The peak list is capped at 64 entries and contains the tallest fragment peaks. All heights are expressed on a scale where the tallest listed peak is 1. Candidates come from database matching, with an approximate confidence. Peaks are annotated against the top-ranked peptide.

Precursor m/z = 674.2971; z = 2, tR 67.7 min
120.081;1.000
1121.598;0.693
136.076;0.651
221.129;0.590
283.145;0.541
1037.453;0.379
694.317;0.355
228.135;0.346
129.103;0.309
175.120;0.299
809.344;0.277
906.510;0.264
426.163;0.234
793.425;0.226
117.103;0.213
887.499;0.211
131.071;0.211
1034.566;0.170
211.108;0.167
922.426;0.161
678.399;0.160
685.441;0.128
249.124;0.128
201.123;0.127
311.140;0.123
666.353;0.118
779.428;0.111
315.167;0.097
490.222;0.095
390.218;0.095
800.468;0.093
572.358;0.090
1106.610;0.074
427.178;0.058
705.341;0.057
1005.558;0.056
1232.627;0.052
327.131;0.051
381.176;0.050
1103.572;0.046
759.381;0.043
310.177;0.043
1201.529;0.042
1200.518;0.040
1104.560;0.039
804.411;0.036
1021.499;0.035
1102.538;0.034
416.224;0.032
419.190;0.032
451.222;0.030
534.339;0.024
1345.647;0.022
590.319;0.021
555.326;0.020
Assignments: 120.081 (Imm-F); 136.076 (Imm-Y); 175.120 (y1+); 283.145 (a2+); 311.140 (b2+); 419.190 (y3+); 426.163 (b3+); 490.222 (y4+); 694.317 (y6+); 809.344 (y7+); 922.426 (y8+); 1037.453 (y9+); 1200.518 (y10+); 1201.529 (y10+ isotope)
Ranked matches:
  FYDLDGFAEDR (0.99)
Modified residues: none | Calculated monoisotopic mass: 1346.5779 Da | Precursor error: +1.3 ppm | Share of listed intensity explained: 44% | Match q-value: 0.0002 | Protein: Serine/threonine protein phosphatase UIS2, putative (PF3D7_1464600, Q8IKJ1) | Observed mass: 1346.580 Da | Order taken from the database: G6-F7, E9-D10

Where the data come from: Sample species: Plasmodium falciparum 3D7. The study identifies proteins associated with var virulence gene regulatory elements in Plasmodium falciparum by targeting a tagged, catalytically inactive Cas9 to var promoters or introns, cross-linking, and immunoprecipitating chromatin for label-free proteomics. A non-targeted dCas9 strain served as background control, with replicate immunoprecipitations per strain. Conditions of this sample: strain: 3D7. The proteins were cleaved with trypsin. Note that the data were acquired on Q Exactive HF-X with HCD fragmentation.